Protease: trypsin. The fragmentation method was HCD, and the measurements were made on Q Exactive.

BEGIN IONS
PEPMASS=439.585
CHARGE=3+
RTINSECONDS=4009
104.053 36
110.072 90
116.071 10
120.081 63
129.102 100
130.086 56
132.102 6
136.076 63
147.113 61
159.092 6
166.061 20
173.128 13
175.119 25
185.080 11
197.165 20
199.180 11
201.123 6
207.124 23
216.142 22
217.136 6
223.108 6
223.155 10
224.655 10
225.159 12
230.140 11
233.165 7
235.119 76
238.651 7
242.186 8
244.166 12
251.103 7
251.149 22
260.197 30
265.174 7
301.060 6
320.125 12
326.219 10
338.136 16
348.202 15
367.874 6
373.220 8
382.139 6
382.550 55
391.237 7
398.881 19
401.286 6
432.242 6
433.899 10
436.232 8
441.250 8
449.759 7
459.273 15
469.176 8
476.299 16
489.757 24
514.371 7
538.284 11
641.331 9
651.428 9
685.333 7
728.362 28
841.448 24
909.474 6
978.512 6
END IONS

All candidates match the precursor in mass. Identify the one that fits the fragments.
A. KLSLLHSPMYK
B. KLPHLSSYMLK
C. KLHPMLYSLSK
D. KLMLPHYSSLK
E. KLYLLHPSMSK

The answer is B, KLPHLSSYMLK. b and y ions matched to peaks: 3 for A, 12 for B, 6 for C, 5 for D and 3 for E.

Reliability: very strong
Peaks accounted for:
y1	147.113
y2	260.197
y3	391.237
y5	641.331
y6	728.362
y7	841.448
y8	978.512
y8(2+)	489.757
y9(2+)	538.284
b2	242.186
b4	476.299
b4(2+)	238.651
y1-H2O	129.102
y1-NH3	130.086
b2-NH3	225.159
b4-NH3	459.273
b4-NH3(2+)	230.140
b7-H2O(2+)	373.220
b8-NH3	909.474
internal-LS-CO	173.128
internal-LS	201.123
internal-PH-CO	207.124
internal-SY-CO	223.108
internal-HL-CO	223.155
internal-PH	235.119
internal-SY	251.103
internal-HL	251.149
internal-SSY-H2O	320.125
internal-SSY	338.136
internal-LPH	348.202
internal-SSYM	469.176
internal-PHLSSY	685.333
immonium M	104.053
immonium H	110.072
immonium Y	136.076